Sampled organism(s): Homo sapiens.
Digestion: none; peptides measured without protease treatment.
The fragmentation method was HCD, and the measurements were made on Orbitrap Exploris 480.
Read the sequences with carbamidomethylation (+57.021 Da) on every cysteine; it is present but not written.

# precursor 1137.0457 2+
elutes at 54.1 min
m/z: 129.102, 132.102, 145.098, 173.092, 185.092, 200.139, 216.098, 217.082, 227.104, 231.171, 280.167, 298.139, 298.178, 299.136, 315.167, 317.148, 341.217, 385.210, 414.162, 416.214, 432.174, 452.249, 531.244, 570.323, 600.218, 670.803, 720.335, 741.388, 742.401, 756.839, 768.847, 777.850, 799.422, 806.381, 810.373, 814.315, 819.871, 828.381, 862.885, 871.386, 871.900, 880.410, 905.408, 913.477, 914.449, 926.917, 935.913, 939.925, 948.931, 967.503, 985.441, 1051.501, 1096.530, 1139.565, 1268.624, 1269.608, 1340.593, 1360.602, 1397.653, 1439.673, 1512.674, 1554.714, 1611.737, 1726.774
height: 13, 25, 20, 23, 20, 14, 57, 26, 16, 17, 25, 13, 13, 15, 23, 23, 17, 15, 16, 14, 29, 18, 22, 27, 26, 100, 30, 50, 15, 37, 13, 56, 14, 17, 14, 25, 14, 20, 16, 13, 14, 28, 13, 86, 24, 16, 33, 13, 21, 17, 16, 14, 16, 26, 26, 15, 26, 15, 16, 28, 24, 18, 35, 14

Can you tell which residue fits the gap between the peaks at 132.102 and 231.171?
A difference of 99.069 is observed; it matches valine (V), residue mass 99.068.

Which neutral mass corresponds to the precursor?
First m/z − 1.00728, then × 2: 2272.077 Da.

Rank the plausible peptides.
TAPSLSGKGNPEEEDVDTSQVL
How sure: 0.99

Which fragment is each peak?
y1 132.10
a2 145.10
b2 173.09
y2 231.17
internal PSL-H2O 280.17
internal PSL 298.18
internal TSQ-H2O 299.14
internal SQV 315.17
internal TSQ 317.15
y3-H2O 341.22
internal PSLS 385.21
internal TSQV 416.21
internal DTSQ 432.17
b5-H2O 452.25
internal PSLSGK 570.32
internal PEEED 600.22
b8 742.40
b15^2+ 756.84
b9 799.42
b16^2+ 806.38
b18-H2O^2+ 905.41
b10 913.48
b19-H2O^2+ 948.93
b12 1139.57
b13 1268.62
y12 1360.60
b14 1397.65
b15 1512.67
b16 1611.74
b17 1726.77

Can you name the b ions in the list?
b2, b8, b9, b10, b12, b13, b14, b15, b16 and b17.

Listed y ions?
y1, y2 and y12.

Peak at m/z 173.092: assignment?
That peak, m/z 173.092, is b2: the first 2 residues (TA), charge 1+.

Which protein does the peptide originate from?
Catenin beta-1 (CTNNB1, P35222), residues 42 to 63.